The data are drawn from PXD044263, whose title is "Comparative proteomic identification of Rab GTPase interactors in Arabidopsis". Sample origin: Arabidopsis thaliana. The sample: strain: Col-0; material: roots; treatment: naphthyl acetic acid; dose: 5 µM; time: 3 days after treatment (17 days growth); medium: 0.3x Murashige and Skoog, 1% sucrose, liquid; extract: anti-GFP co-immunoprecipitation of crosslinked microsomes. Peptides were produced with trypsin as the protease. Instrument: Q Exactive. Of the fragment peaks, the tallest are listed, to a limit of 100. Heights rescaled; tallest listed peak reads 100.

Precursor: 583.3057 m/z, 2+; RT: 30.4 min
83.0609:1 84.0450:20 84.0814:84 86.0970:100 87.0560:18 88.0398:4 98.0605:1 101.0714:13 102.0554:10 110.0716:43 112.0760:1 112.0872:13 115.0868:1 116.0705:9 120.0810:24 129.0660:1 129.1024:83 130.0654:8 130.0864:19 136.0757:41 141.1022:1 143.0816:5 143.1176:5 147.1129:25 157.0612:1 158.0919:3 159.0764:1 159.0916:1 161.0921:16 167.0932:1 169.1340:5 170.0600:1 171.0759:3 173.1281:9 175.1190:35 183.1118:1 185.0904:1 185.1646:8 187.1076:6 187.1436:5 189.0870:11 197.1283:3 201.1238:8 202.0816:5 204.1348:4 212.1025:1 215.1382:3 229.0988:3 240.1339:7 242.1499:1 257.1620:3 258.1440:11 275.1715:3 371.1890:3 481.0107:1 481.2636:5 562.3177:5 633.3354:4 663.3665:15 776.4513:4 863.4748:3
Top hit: TSNSLTSSLQK (99%)
Mass error: -1.5 ppm; Share of listed intensity explained: 59%; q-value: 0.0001; Neutral mass: 1164.597 Da; Order taken from the database: T1-S2, N3-S4, S7-L9
Labelled peaks: y_1 = 147.1129, y_2 = 275.1715, y_5 = 562.3177, y_6 = 663.3665, y_7 = 776.4513, b_2 = 189.0870, y_1-H2O = 129.1024, y_1-NH3 = 130.0864, y_2-H2O = 257.1620, y_2-NH3 = 258.1440, b_2-H2O = 171.0759, a_2 = 161.0921, Imm-Q-NH3 = 84.0450, Imm-K-NH3 = 84.0814, Imm-L/I = 86.0970, Imm-N = 87.0560, Imm-Q = 101.0714